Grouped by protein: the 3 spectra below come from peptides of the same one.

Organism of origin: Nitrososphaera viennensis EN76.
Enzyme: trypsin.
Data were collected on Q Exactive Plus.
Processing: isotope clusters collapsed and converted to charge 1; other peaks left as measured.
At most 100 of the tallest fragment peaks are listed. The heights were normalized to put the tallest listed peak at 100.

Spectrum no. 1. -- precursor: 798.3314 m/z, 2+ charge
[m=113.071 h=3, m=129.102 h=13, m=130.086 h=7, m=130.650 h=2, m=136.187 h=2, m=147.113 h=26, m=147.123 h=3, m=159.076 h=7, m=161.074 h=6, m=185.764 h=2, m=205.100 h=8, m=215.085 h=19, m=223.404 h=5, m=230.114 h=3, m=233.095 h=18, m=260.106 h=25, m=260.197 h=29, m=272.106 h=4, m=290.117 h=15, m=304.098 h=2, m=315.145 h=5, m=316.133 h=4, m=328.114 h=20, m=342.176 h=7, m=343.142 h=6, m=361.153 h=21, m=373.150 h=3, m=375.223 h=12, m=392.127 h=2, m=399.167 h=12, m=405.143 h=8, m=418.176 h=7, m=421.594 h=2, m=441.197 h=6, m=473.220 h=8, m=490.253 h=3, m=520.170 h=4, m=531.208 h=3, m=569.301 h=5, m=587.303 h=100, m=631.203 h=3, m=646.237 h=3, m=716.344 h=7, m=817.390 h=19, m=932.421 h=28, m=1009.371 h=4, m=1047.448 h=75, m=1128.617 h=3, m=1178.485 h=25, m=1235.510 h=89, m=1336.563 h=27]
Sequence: AGMTGMDDTEPDDIK, probability 0.99
What each peak is:
- 147.113: y1
- 260.197: y2
- 375.223: y3
- 490.253: y4
- 587.303: y5
- 716.344: y6
- 817.390: y7
- 932.421: y8
- 1047.448: y9
- 1178.485: y10
- 1235.510: y11
- 1336.563: y12
- 260.106: b3
- 361.153: b4
- 418.176: b5
- 1009.371: b10
- 129.102: y1-H2O
- 130.086: y1-NH3
- 473.220: y4-NH3
- 569.301: y5-H2O
- 343.142: b4-H2O
- 531.208: b6-H2O
- 646.237: b7-H2O
- 159.076: int(TG)
- 205.100: int(MT-CO)
- 215.085: int(MT-H2O)
- 233.095: int(MT)
- 272.106: int(GMT-H2O)
- 290.117: int(GMT)
- 304.098: int(GMD)
- 328.114: int(PDD)
- 405.143: int(TGMD)
- 441.197: int(PDDI)

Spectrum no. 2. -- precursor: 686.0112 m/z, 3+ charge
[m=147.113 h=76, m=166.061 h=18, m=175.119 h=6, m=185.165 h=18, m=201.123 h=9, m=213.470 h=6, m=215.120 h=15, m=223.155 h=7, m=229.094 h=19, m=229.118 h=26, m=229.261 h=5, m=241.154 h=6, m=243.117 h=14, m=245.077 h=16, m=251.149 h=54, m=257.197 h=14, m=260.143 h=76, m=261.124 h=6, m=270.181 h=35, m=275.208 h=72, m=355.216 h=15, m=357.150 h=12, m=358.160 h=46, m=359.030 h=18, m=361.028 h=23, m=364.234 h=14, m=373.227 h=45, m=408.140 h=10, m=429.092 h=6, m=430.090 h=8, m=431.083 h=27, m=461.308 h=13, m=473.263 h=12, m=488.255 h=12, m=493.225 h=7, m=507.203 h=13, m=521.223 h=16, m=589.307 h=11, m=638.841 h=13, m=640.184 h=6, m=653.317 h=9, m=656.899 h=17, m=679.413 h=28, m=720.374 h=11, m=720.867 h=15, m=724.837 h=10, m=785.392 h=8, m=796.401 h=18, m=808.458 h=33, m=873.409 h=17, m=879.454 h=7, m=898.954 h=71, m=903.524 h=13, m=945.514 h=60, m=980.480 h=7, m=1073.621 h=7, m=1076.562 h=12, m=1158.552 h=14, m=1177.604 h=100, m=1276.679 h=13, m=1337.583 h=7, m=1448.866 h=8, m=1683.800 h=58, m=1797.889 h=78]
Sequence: MKLDEYVTMHEAFSVKK, probability 0.99
What each peak is:
- 147.113: y1
- 275.208: y2
- 461.308: y4
- 679.413: y6
- 808.458: y7
- 945.514: y8
- 473.263: y8++
- 1076.562: y9
- 1177.604: y10
- 589.307: y10++
- 1276.679: y11
- 638.841: y11++
- 720.374: y12++
- 1683.800: y14
- 898.954: y15++
- 260.143: b2
- 373.227: b3
- 488.255: b4
- 980.480: b8
- 724.837: b12++
- 257.197: y2-H2O
- 243.117: b2-NH3
- 355.216: b3-H2O
- 201.123: int(VT)
- 229.118: int(LD)
- 245.077: int(DE)
- 358.160: int(LDE)
- 408.140: int(DEY)
- 521.223: int(LDEY)

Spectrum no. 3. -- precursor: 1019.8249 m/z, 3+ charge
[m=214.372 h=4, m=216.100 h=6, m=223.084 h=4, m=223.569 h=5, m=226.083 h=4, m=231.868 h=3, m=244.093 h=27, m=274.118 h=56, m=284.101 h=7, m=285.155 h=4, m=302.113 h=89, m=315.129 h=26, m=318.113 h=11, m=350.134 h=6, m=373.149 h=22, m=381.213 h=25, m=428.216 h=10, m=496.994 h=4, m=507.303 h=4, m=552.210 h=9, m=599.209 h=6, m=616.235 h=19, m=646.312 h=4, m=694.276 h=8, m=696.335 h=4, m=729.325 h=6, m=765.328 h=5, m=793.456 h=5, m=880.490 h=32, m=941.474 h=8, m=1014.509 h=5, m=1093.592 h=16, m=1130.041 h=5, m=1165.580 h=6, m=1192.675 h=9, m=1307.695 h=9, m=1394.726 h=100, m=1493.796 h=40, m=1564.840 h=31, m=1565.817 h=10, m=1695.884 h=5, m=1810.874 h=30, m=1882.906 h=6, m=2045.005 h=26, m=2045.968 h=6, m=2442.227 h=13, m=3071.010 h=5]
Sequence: DWANELANVYADMAVSDVNVSGNKISFK, probability 0.99
What each peak is:
- 381.213: y3
- 793.456: y7
- 880.490: y8
- 1093.592: y10
- 1192.675: y11
- 1307.695: y12
- 1394.726: y13
- 1493.796: y14
- 1564.840: y15
- 1695.884: y16
- 941.474: y18++
- 2045.005: y19
- 2442.227: y23
- 302.113: b2
- 373.149: b3
- 616.235: b5
- 729.325: b6
- 284.101: b2-H2O
- 599.209: b5-NH3
- 274.118: a2
- 216.100: int(NE-CO)
- 226.083: int(NE-H2O)
- 244.093: int(NE)
- 285.155: int(ANV)
- 315.129: int(ANE)
- 318.113: int(ADM)
- 350.134: int(YAD)
- 428.216: int(ANEL)

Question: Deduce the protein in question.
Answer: Uncharacterized protein (NVIE_027300, A0A060HVE3).

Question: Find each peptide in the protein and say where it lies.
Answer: DWANELANVYADMAVSDVNVSGNKISFK (21-48), AGMTGMDDTEPDDIK (49-63), MKLDEYVTMHEAFSVKK (64-80).

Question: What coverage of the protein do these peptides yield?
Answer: In residues: 60 of 84, or 71%.